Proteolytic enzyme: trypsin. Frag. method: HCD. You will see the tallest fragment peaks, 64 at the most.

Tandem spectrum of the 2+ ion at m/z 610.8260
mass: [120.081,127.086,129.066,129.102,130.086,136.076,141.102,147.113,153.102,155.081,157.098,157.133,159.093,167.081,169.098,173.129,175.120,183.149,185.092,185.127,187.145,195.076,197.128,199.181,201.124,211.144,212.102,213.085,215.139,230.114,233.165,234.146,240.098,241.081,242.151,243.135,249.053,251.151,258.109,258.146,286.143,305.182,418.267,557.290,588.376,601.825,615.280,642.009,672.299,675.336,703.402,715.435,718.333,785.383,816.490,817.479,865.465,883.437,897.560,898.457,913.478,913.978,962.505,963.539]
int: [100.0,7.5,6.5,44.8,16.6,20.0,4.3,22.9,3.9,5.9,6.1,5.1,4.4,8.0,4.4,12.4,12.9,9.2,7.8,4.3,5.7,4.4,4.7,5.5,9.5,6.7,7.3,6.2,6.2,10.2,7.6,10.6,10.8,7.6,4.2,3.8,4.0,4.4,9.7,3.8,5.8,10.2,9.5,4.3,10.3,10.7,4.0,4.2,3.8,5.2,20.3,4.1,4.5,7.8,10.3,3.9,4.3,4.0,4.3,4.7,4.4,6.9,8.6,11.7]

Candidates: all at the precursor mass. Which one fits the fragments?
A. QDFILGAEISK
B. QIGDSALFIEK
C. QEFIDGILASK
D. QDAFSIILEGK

C (QEFIDGILASK). The number of matched b and y ions is 2 for A, 2 for B, 9 for C and 1 for D.

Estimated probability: 0.90
Fragment annotation: 120.081 (imm. F), 129.102 (y1-H2O), 130.086 (y1-NH3), 147.113 (y1), 157.133 (int(LA-CO)), 185.127 (int(LA)), 230.114 (a2), 234.146 (y2), 240.098 (b2-H2O), 241.081 (b2-NH3), 258.109 (b2), 286.143 (int(IDG)), 305.182 (y3), 418.267 (y4), 588.376 (y6), 601.825 (precursor-H2O++), 615.280 (b5-H2O), 672.299 (b6-H2O), 703.402 (y7), 785.383 (b7-H2O), 816.490 (y8), 898.457 (b8-H2O), 963.539 (y9)